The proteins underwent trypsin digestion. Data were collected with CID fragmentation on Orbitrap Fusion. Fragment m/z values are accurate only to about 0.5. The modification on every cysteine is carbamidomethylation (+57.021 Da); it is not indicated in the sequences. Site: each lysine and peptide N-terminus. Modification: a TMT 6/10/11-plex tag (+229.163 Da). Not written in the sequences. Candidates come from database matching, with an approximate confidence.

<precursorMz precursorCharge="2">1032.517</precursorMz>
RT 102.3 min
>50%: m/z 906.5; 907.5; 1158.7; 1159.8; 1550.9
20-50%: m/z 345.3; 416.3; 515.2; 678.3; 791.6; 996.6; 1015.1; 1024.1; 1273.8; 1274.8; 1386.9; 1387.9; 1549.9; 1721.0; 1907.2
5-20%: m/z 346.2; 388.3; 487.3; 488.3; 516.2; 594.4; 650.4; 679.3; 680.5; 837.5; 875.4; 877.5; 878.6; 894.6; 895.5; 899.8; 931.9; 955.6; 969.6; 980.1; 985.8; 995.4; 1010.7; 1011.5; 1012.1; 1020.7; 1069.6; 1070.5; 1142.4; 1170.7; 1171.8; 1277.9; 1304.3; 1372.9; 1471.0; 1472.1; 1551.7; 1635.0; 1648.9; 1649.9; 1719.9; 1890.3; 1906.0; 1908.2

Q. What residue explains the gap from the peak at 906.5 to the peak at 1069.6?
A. The residue mass of tyrosine (Y) is 163.1, which matches the gap of 163.1.

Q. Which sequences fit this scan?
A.
  DAVYLDYTGSGVYQQR (99%)

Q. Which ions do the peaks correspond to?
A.
mz,ion
345.3,b1
388.3,a2
416.3,b2
487.3,a3
515.2,b3
594.4,y4
650.4,a4
678.3,b4
679.3,b4 isotope
791.6,b5
837.5,y7
877.5,y8-NH3
894.6,y8
906.5,b6
995.4,y9
1069.6,b7
1158.7,y10
1170.7,b8
1171.8,b8 isotope
1273.8,y11
1386.9,y12
1471.0,b12
1472.1,b12 isotope
1549.9,y13
1648.9,y14
1719.9,y15
1890.3,b15

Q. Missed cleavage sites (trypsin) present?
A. Missed cleavages: none.

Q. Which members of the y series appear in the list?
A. y4, y7, y8, y9, y10, y11, y12, y13, y14 and y15.

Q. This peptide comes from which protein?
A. Molybdenum cofactor sulfurase (PAPYR_1951, A0ABQ8USH1), residues 95 to 110.

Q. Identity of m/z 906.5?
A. The ion at m/z 906.5 is b6, corresponding to the first 6 residues (DAVYLD), charge 1+.